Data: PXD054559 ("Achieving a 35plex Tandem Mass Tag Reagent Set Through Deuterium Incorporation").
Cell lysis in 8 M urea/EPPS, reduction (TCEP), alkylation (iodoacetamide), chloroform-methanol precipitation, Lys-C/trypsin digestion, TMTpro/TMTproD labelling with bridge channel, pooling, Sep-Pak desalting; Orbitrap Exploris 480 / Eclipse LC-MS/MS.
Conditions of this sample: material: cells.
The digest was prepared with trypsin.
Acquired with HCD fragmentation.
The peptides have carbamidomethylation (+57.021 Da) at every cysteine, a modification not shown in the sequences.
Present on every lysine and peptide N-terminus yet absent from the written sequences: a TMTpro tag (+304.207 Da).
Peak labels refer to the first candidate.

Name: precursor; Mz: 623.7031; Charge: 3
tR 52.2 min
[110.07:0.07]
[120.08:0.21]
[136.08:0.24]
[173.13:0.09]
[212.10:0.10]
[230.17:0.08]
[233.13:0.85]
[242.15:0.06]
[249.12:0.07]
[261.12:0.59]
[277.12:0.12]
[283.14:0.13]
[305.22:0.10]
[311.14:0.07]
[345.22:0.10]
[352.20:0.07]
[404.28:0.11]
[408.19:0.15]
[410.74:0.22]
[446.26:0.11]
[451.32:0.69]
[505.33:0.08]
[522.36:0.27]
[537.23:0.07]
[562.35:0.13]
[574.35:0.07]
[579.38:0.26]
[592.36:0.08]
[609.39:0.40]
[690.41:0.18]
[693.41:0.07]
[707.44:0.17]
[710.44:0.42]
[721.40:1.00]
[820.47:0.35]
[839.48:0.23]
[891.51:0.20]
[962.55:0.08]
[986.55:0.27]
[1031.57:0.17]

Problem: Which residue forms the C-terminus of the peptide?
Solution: Lysine, K.

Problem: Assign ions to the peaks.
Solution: 451.32 -> y1 +K, 579.38 -> y2 +Q, 707.44 -> y3 +Q, 404.28 -> b1 +V, 505.33 -> b2 +T, 592.36 -> b3 +S, 721.40 -> b4 +E, 820.47 -> b5 +V, 891.51 -> b6 +A, 962.55 -> b7 +A, 562.35 -> y2-NH3, 690.41 -> y3-NH3, 574.35 -> b3-H2O, 1031.57 -> b8-H2O, 693.41 -> a4, 242.15 -> int(LQ), 305.22 -> cleaved tag

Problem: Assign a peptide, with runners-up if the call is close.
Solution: VTSEVAASLQQK
P(correct): 0.99

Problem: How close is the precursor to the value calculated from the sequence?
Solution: The calculated m/z equals 623.7028; accordingly, the error equals +0.6 ppm.

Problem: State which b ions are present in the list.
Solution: b1, b2, b3, b4, b5, b6 and b7.

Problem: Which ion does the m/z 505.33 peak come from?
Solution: m/z 505.33 represents b2, namely the first 2 residues (VT), charge 1+.